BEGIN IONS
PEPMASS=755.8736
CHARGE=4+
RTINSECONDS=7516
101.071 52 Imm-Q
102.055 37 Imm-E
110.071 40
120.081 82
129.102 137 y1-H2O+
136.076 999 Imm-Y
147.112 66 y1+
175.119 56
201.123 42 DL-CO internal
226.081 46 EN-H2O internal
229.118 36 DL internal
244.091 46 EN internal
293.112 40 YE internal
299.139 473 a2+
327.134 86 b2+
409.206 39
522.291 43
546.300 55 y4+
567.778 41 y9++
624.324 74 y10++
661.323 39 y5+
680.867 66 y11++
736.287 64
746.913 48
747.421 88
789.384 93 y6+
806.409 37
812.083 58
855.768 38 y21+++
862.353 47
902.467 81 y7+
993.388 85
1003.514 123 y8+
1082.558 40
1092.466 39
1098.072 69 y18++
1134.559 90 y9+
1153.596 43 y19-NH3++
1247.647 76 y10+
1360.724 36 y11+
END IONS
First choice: YYENQQSDLDKYIILMTLQDRNEK
Assignment confidence: high, 99%
Modifications: none
Calculated monoisotopic mass: 3019.4597 Da
Precursor mass error: +1.8 ppm
Share of listed intensity explained: 80%
Cleavages seen: 12 of 23
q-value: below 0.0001
Source protein: NADP-dependent malic enzyme, mitochondrial (Me3, Q8BMF3)
Taxon: Mus musculus
Residues whose order the peaks leave open: N4-Q6, S7-I13, R21-E23

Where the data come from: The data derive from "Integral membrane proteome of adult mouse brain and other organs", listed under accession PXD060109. The sample material stems from Mus musculus. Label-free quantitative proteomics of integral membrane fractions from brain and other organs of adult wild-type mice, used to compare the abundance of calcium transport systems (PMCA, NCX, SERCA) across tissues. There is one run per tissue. Recorded for this sample: genotype: wild type; material: skeletal muscle; extract: integral membrane fraction (carbonate-extracted); time: adult. Protein cleavage by trypsin.